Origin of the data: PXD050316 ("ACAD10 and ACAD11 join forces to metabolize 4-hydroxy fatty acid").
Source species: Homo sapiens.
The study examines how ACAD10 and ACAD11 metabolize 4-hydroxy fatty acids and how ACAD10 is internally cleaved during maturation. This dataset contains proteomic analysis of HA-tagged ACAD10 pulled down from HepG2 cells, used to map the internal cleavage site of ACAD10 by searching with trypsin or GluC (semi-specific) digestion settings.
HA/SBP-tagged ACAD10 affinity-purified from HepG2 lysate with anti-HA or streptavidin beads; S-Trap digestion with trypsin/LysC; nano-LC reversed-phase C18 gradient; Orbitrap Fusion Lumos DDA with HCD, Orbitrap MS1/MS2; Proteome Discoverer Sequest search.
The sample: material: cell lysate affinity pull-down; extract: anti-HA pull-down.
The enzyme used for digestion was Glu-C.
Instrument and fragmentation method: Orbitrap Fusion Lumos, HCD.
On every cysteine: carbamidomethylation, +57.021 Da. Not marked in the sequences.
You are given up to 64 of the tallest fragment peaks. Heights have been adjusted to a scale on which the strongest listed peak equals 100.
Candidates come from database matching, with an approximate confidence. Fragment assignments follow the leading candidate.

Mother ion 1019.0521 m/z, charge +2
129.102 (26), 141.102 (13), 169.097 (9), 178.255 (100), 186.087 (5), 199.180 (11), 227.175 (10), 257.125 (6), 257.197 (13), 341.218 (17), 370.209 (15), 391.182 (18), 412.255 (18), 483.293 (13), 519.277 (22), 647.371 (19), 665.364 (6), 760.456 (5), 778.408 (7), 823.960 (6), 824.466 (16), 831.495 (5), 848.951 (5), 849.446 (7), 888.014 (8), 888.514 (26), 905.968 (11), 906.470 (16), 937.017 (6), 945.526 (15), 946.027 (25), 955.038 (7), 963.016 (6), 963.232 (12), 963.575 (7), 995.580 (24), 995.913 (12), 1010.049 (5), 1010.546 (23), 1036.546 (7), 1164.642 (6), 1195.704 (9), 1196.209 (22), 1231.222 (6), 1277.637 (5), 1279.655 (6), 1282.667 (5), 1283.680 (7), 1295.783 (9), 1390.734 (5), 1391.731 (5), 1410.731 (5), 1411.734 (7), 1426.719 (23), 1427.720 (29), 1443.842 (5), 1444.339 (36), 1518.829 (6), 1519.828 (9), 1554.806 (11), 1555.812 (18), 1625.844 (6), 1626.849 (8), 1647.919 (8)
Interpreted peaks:
391.182 y3
519.277 y4
647.371 y5
760.456 y6
831.495 y7
1282.667 y11
1426.719 y13
1554.806 y14
1625.844 y15
848.951 y16^2
905.968 y17^2
227.175 b2
341.218 b3
412.255 b4
483.293 b5
1277.637 b13
1390.734 b14
1518.829 b15
823.960 b16^2
888.014 b17^2
945.526 b18^2
824.466 b9-H2O
937.017 b18-NH3^2
199.180 a2
1010.049 precursor-H2O^2
1010.546 precursor-NH3^2
257.125 internal-NAA
370.209 internal-INAA
849.446 y16^2 isotope
906.470 y17^2 isotope
946.027 b18^2 isotope
1283.680 y11 isotope
1391.731 b14 isotope
1427.720 y13 isotope
1519.828 b15 isotope
1555.812 y14 isotope
1626.849 y15 isotope
Suggested sequence: LINAAKGSSNSYAIKKKDE, confident, 99%
Calculated mass: 2036.0902 Da
Error: -0.3 ppm
Bond coverage: 13 of 18
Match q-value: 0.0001
Taxon: Homo sapiens
Neutral mass: 2036.090 Da